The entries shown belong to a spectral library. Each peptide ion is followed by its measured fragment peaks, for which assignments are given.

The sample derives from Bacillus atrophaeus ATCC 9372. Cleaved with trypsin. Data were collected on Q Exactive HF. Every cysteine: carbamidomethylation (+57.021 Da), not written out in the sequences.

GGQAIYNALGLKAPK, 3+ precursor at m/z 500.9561
110.072 15
115.050 42 b_2
127.086 17
129.066 22
129.102 56 y_1-H2O
130.087 21 y_1-NH3
132.077 15
136.075 100 imm. Y
143.118 12
147.113 23 y_1
157.133 55 internal AI-CO
175.119 18
185.129 26 internal AI
186.087 15
215.115 12 a_3
215.139 13
218.864 9
243.108 32 b_3
244.165 25 y_2
249.159 25
260.195 13
269.123 18
278.113 22 internal YN
299.168 11 internal NAL
314.145 25 b_4
315.201 18 y_3
319.646 13
349.150 14 internal YNA
370.246 15 internal GLKA
370.519 14
436.657 24
438.902 16
439.234 20
443.192 21
456.283 23 y_9^2
459.564 11
459.894 15
470.271 14
477.248 14
485.570 26
491.701 22
492.194 24
506.745 13
516.238 12
525.246 13
537.819 50 y_10^2
555.273 28
594.358 20 y_11^2
613.402 49 y_6
614.307 21
617.329 15
629.875 11 y_12^2
661.310 19
667.309 12
726.486 39 y_7
727.379 18
797.525 23 y_8
816.417 19
826.455 24
911.569 27 y_9
1074.614 22 y_10
Probability correct: 0.99

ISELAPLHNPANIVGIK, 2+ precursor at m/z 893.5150
129.102 9 y_1-H2O
130.086 7 y_1-NH3
143.117 5
147.112 20 y_1
159.091 11
201.123 7 b_2
217.081 5 internal SE
252.108 6 internal HN
302.111 6
312.153 20 b_3-H2O
317.217 20 y_3
330.164 42 b_3
356.182 5
365.182 5
383.190 12
401.201 33 internal SELA
415.253 8 a_4
416.286 18 y_4
443.249 11 b_4
448.252 9
462.242 11 internal PLHN
469.270 7
510.264 5
514.287 9 b_5
531.802 17 y_10^2
593.344 8
593.835 8
611.332 5 b_6
629.332 10 b_12^2
636.874 55 y_12^2
649.328 13
672.387 21 y_13^2
728.930 5 y_14^2
744.377 6
748.396 7
793.453 6 y_15^2
811.502 58 y_8
836.964 8 y_16^2
857.448 10
861.480 10 b_8
911.456 9
925.544 36 y_9
956.535 5
975.512 20 b_9
976.532 5
1062.597 20 y_10
1126.636 8
1127.616 5
1141.484 5
1175.679 9 y_11
1198.521 16
1255.711 6 y_12-NH3
1257.657 7 b_12
1258.629 7
1269.575 8
1270.558 6
1272.738 100 y_12
1343.768 16 y_13
1370.735 8 b_13
1384.597 5
1469.777 7
1526.830 8 b_15
1527.800 5
1639.885 5 b_16
Probability correct: 0.99

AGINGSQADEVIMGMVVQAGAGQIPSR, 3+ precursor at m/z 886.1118
189.070 5 internal MG
199.144 4 internal VV
200.103 4 internal QA
228.133 9 y_4-NH3^2
242.149 2 b_3
257.124 4 internal QAG
272.170 5
288.136 4 internal GMV
299.171 5 internal VQA
302.152 5 internal IMG
311.135 2
320.108 3 internal MGM
327.202 3 internal VVQ
342.175 7 y_3-NH3
356.192 4 b_4
359.203 75 y_3
472.288 18 y_4
483.761 6 y_10-H2O^2
521.742 6
578.284 12
600.344 8 y_5
610.297 3 b_7-H2O
628.305 3 b_7
643.804 10
657.366 39 y_6
672.315 33
699.337 4 b_8
728.404 18 y_7
737.840 5
785.425 100 y_8
787.867 3
814.371 5 b_9
856.462 59 y_9
914.415 3
925.399 3 b_10-H2O
943.407 8 b_10
966.498 3
967.498 12 y_10-NH3
984.519 49 y_10
1014.487 3 a_11
1024.459 8 b_11-H2O
1026.445 3
1042.481 29 b_11
1048.545 3
1080.486 3
1083.589 33 y_11
1137.560 7 b_12-H2O
1138.540 5 b_12-NH3
1155.563 24 b_12
1157.546 5
1182.664 9 y_12
1286.603 5 b_13
1325.596 4
1326.597 4 b_14-NH3
1343.622 28 b_14
1370.713 6 y_14
1457.630 3 b_15-NH3
1474.666 12 b_15
1476.657 4
1502.757 3
1556.703 2 b_16-NH3
1573.718 4
1575.701 2
1672.819 3
Probability correct: 0.99